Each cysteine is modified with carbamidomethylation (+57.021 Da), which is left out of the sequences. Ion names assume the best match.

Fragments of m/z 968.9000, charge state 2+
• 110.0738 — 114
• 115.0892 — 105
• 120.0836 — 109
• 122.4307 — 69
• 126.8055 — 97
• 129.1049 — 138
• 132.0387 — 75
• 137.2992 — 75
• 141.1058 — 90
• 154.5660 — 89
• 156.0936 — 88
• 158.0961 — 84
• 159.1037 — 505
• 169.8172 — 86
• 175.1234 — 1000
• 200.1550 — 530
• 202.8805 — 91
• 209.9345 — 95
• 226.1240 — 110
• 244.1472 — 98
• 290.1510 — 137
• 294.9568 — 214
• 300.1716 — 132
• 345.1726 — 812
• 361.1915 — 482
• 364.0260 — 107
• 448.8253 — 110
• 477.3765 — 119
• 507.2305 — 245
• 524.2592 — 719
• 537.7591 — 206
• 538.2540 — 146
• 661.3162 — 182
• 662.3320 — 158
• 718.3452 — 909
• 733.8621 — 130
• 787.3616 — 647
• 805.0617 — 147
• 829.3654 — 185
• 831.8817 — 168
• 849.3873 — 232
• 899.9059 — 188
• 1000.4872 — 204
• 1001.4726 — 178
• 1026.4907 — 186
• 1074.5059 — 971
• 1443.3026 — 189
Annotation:
y2 290.1510
y5 661.3162
imm H 110.0738
imm F 120.0836
Match: FPCPSGGCPQMGHYADR
Posterior probability: 0.60

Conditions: The sample derives from Homo sapiens. Ion dissociation was performed by HCD.